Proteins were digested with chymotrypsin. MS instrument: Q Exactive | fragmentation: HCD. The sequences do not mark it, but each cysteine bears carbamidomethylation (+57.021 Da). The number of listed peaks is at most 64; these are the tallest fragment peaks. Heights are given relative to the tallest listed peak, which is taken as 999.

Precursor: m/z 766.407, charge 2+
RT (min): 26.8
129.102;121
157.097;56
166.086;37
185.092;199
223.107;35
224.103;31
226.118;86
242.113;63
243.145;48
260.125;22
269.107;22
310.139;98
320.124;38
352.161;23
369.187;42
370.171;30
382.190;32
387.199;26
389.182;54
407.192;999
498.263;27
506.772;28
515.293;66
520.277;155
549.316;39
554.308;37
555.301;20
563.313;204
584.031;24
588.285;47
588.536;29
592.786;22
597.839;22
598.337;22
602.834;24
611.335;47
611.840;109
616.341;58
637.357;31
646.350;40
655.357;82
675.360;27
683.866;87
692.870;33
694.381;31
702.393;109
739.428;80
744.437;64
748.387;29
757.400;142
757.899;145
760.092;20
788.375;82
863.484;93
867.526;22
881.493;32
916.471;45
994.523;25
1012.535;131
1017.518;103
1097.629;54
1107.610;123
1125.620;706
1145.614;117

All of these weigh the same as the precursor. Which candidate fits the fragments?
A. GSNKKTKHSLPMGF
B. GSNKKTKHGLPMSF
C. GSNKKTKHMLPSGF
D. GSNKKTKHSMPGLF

Answer: C (GSNKKTKHMLPSGF). b and y ions matched in the spectrum: 15 for A, 13 for B, 23 for C and 13 for D.

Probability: 99%
Marked peaks:
166.086,y1 +F
223.107,y2 +G
310.139,y3 +S
407.192,y4 +P
520.277,y5 +L
788.375,y7 +HM
916.471,y8 +K
1017.518,y9 +T
1145.614,y10 +K
637.357,y11++ +K
694.381,y12++ +N
387.199,b4
515.293,b5 +K
616.341,b6 +T
744.437,b7 +K
881.493,b8 +H
1012.535,b9 +M
506.772,b9++
1125.620,b10 +L
563.313,b10++
611.840,b11++ +P
655.357,b12++ +S
683.866,b13++ +G
389.182,y4-H2O
369.187,b4-H2O
370.171,b4-NH3
498.263,b5-NH3
863.484,b8-H2O
994.523,b9-H2O
1107.610,b10-H2O
554.308,b10-H2O++
602.834,b11-H2O++
646.350,b12-H2O++
1097.629,a10
757.400,precursor-H2O++
757.899,precursor-NH3++
157.097,int(PS-CO)
185.092,int(PS)
224.103,int(PSG-H2O)
242.113,int(PSG)
243.145,int(NK)
269.107,int(HM)
382.190,int(HML)